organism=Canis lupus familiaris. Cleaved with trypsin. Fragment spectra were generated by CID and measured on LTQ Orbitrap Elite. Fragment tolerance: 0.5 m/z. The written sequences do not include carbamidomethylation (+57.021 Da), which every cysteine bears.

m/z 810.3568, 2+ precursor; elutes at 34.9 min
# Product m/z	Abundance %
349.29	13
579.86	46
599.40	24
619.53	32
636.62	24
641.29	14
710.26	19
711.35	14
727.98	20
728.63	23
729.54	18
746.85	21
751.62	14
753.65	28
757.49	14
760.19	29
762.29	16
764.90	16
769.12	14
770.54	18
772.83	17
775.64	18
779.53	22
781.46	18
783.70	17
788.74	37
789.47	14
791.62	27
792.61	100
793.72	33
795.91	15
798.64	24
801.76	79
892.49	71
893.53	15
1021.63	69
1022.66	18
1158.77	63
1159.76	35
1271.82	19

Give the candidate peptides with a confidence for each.
NSFLHESWGEEER
Confidence in the match: confident, 99%

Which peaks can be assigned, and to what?
b3 (349.29), y9++ (579.86), b5 (599.40), y5 (619.53), y10++ (636.62), y11++ (710.26), b6 (728.63), y12++ (753.65), b7-NH3 (798.64), prec-H2O++ (801.76), y7 (892.49), y7 13C (893.53), y8 (1021.63), y8 13C (1022.66), y9 (1158.77), y9 13C (1159.76), y10 (1271.82)